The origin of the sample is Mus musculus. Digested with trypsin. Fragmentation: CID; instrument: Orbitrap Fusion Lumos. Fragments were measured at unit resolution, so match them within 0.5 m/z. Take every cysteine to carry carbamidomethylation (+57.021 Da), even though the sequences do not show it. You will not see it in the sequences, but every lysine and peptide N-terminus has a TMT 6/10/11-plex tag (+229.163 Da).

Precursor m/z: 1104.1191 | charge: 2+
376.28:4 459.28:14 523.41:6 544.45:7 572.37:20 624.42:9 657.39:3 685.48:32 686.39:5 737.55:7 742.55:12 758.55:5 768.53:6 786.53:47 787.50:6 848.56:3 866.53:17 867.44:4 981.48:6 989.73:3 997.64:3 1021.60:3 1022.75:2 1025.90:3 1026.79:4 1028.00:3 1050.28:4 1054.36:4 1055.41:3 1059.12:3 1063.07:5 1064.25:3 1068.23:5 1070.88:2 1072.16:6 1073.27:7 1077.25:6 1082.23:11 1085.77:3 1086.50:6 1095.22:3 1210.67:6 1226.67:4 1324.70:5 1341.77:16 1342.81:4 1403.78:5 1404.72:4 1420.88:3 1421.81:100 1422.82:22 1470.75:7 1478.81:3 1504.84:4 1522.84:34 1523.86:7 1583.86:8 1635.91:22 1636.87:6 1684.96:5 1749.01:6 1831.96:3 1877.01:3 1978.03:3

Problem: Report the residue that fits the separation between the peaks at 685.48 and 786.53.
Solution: Observed difference: 101.05. Matching residue: threonine (T). Residue mass: 101.05.

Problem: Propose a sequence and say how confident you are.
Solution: TQILTPNTQDELTFK, probability 99%

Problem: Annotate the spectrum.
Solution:
y1	376.28
b2	459.28
y2	523.41
a3	544.45
b3	572.37
y3	624.42
a4	657.39
b4	685.48
b4 iso1	686.39
y4	737.55
a5	758.55
b5-18	768.53
b5	786.53
b5 iso1	787.50
y5-18	848.56
y5 or b6-17	866.53
y6	981.48
b7	997.64
precursor-18^2	1095.22
y8	1210.67
b9	1226.67
b10	1341.77
b10 iso1	1342.81
y10-18	1403.78
y10	1421.81
y10 iso1	1422.82
b11	1470.75
y11-18	1504.84
y11	1522.84
y11 iso1	1523.86
b12	1583.86
y12	1635.91
y12 iso1	1636.87
b13	1684.96
y13	1749.01
b14	1831.96
y14	1877.01

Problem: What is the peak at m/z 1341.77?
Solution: What appears at m/z 1341.77 is b10, namely the first 10 residues (TQILTPNTQD), charge 1+.

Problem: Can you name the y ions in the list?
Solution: y1, y2, y3, y4, y6, y8, y10, y11, y12, y13 and y14.